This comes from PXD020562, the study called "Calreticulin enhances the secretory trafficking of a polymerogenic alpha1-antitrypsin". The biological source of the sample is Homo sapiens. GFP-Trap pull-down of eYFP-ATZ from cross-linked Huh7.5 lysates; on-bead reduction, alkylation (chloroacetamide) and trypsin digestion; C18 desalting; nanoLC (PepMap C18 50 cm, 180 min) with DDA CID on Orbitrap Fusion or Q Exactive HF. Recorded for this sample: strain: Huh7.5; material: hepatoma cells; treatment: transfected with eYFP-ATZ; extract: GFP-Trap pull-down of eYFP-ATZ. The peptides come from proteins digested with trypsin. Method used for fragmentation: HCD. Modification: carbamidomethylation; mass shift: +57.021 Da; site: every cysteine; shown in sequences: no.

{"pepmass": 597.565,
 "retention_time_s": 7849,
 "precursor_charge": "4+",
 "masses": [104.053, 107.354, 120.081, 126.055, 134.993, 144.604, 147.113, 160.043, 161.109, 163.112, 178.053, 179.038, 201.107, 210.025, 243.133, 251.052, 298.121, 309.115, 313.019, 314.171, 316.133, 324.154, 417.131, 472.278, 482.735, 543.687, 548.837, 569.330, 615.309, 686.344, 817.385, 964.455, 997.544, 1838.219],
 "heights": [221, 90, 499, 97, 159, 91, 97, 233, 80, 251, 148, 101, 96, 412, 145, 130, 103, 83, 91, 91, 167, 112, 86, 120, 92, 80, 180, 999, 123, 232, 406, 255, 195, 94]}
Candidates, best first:
  KGTEAAGAMFLEAIPMSIPPEVK, 90%
Monoisotopic mass: 2386.2276 Da
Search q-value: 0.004
Specificity: one end was not made by the enzyme
Peaks accounted for:
- y(1), 147.113
- y(4), 472.278
- y(5), 569.330
- y(9), 997.544
- b(7), 615.309
- b(8), 686.344
- b(9), 817.385
- b(10), 964.455
- b(10) 2+, 482.735
- internal LE, 243.133
- internal PMS-H2O, 298.121
- internal LEA, 314.171
- internal PMS, 316.133
- internal PPE, 324.154
- M immonium, 104.053
- F immonium, 120.081